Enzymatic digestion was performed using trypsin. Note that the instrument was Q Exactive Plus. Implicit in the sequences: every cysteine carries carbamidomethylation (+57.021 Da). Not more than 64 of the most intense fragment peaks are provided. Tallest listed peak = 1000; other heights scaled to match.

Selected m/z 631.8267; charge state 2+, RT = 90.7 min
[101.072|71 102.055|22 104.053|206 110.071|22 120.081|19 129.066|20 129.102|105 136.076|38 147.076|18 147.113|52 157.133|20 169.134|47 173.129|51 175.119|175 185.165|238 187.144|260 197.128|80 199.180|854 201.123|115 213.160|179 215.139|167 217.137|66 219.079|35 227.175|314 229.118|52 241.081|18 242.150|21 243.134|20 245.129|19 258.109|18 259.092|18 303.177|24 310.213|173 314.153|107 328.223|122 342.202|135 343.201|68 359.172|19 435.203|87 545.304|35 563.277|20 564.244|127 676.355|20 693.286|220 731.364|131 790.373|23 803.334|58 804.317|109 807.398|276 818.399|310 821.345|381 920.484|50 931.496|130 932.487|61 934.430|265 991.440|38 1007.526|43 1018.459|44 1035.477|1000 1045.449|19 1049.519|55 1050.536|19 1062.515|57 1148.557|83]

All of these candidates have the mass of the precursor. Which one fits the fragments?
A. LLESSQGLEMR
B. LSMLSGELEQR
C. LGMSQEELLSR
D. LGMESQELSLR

Best fit: B

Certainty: 0.95
Peak labels: 818.399 is y7+ | 104.053 is Imm-M | 175.119 is y1+ | 731.364 is y6+ | 201.123 is b2+ | 314.153 is b3-H2O+ | 101.072 is Imm-Q | 1062.515 is y9+ | 173.129 is a2+ | 545.304 is y4+ | 303.177 is y2+ | 102.055 is Imm-E
Further peaks fit a co-eluting peptide: IITLQEEMER (2+), giving 227.175 is b2+ | 328.223 is b3+ | 435.203 is y3+ | 564.244 is y4+ | 693.286 is y5+ | 821.345 is y6+ | 934.430 is y7+ | 1035.477 is y8+ | 1148.557 is y9+